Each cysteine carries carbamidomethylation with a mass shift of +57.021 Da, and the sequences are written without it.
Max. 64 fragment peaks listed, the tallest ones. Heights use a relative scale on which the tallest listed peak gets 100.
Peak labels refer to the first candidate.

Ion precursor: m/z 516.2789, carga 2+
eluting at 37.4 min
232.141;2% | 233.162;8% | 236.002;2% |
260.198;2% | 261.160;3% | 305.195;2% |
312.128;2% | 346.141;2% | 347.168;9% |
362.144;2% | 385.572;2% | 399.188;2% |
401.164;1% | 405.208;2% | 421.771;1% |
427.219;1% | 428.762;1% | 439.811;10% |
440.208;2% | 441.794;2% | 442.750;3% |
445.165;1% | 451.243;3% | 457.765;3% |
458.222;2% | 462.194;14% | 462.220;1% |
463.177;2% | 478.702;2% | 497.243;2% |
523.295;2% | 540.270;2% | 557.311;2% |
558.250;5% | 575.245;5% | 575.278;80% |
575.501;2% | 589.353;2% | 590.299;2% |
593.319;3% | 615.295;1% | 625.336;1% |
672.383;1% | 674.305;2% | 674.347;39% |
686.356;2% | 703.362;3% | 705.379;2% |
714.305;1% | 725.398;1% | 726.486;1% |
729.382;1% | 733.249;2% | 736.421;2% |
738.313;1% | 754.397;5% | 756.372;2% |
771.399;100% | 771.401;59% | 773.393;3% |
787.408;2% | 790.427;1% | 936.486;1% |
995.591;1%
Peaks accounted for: y2 232.141 | y3 347.168 | y4 462.194 | y5 575.278 | y6 674.347 | y7 771.399 | y8^2+ 442.750 | b2 261.160 | y4-NH3 445.165 | y5-NH3 558.250 | a2 233.162 | int LDDG 401.164 | int PVLDD 540.270
Putative peptide: FIPVLDDGR - 99%
Mods: none | Elemental formula: C47H74N12O14 | Calculated mass: 1030.5447 Da | Intensity explained: 62% | Protein: Cysteine desulfurase (CCNA_01936, A0A0H3CAQ0) | Organism: Caulobacter vibrioides | Order not shown by the fragments: G8-R9

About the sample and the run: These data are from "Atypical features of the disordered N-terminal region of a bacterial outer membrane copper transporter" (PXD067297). Organism(s): Caulobacter vibrioides NA1000. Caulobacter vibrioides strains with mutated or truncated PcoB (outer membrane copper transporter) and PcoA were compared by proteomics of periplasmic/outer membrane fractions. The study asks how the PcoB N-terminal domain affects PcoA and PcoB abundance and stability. Experimental condition: strain: NA1000; medium: PYE. Proteins were digested with trypsin. Spectra were acquired on timsTOF Pro.